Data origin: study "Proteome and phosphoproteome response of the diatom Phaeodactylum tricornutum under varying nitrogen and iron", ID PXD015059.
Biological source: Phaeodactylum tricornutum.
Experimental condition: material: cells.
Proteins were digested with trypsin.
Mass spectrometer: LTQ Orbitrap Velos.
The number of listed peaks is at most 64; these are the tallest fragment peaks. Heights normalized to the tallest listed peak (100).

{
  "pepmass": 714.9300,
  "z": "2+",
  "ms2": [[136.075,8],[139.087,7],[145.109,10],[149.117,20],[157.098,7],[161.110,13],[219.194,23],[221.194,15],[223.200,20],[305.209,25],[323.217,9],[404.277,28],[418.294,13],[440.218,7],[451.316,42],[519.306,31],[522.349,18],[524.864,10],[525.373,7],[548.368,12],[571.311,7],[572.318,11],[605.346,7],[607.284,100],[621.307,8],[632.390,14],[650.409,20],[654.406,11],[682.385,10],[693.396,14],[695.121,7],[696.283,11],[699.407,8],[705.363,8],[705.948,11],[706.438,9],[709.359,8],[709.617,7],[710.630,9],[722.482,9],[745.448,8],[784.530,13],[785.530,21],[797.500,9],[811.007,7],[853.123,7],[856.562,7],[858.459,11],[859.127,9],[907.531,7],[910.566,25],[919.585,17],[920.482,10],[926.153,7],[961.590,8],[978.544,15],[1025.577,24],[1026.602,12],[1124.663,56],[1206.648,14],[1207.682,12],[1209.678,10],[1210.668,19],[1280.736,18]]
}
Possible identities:
#1 [iTRAQ8plex]-VDLFGAAK[iTRAQ8plex] (prob. 0.90)
Modified residues: an iTRAQ 8-plex tag on the N-terminus and an iTRAQ 8-plex tag on K8 | Error: -10.0 ppm | Explained intensity: 27% | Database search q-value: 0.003 | Source protein: Pyridine nucleotide-disulfide oxidoreductase domain-containing protein 1 (PTTT1_LOCUS9729, A0A8J9TG59) | Residues: 647-654 | Neutral mass: 1427.845 Da | Order not shown by the fragments: G5-A6
Peaks accounted for: [(451.316, "y1"), (519.306, "b2"), (404.277, "b1"), (305.209, "intact tag"), (910.566, "y6"), (1025.577, "y7"), (650.409, "y4"), (522.349, "y2"), (978.544, "b7"), (632.390, "b3"), (706.438, "parent-NH3²⁺"), (907.531, "b6")]